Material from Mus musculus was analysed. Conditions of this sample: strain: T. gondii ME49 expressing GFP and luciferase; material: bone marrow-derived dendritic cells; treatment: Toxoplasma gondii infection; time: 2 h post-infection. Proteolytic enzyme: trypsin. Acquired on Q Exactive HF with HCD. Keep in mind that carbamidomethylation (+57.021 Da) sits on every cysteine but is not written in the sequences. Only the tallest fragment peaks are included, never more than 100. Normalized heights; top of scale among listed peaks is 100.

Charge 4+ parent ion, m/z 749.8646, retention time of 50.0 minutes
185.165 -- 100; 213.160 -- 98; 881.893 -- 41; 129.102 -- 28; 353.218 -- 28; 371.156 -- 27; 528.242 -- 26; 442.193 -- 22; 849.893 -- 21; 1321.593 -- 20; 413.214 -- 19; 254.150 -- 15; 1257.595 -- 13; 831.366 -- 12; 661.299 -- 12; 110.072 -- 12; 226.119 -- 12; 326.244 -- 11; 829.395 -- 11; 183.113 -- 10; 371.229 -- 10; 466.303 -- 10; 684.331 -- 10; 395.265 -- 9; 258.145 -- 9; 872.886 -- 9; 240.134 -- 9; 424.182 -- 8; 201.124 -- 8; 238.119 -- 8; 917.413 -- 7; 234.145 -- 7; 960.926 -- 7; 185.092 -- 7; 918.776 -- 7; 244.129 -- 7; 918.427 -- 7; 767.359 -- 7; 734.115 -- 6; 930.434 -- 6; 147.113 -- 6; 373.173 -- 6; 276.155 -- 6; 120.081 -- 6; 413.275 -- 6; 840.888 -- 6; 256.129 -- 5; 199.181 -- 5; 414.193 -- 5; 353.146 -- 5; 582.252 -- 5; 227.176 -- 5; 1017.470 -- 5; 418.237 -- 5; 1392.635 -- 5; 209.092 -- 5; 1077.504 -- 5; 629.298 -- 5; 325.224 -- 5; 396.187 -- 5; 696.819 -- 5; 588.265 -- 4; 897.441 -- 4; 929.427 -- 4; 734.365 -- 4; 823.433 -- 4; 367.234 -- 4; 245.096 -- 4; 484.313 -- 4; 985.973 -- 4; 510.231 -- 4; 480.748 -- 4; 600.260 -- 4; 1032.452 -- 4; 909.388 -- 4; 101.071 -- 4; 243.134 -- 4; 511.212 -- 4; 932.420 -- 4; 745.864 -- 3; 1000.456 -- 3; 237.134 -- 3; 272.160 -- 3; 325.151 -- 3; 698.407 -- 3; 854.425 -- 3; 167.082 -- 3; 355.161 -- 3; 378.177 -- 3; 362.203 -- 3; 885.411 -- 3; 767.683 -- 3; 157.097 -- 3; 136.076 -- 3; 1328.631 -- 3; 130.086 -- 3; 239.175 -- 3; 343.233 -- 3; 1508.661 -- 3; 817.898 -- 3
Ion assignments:
- 147.113: y1
- 234.145: y2
- 362.203: y3
- 823.433: y7
- 480.748: y8 2+
- 829.395: y14 2+
- 244.129: b2
- 373.173: b3
- 698.407: b6
- 418.237: b7 2+
- 840.888: b14 2+
- 129.102: y1-H2O
- 130.086: y1-NH3
- 226.119: b2-H2O
- 355.161: b3-H2O
- 101.071: imm Q
- 110.072: imm H
- 120.081: imm F
Assignment: DKELLVHVEEM[Oxidation]PEDQLDHSFQVQSK [0.90]
Modified residues: oxidation on M11
Bonds covered: 11 of 24
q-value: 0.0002
Protein match: Guanylate-binding protein 7 (Gbp7, Q91Z40)
Observed mass: 2995.429 Da
Order not fixed by the main ion series: D1-K2, L4-V6, V8-M11, P12-D14, Q15-D17, S19-V22